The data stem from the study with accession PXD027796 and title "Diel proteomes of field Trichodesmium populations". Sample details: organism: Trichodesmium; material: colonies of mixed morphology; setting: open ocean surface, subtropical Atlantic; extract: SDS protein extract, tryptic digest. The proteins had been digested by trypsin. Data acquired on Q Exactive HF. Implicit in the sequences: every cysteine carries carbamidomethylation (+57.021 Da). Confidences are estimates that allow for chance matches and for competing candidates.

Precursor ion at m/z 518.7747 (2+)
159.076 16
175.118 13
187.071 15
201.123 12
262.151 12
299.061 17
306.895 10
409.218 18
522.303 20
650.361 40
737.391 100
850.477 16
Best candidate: GEISQIFSR
P(correct): 99%
Mods: none
Formula: C45H73N13O15
Precursor error: -0.1 ppm
Explained intensity: 91%
Bonds covered: 7 of 8
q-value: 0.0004
Observed mass: 1035.535 Da
Order taken from the database: G1-E2
Peak assignments: 175.118 -> y1, 262.151 -> y2, 409.218 -> y3, 522.303 -> y4, 650.361 -> y5, 737.391 -> y6, 850.477 -> y7, 187.071 -> b2, 159.076 -> a2, 201.123 -> internal IS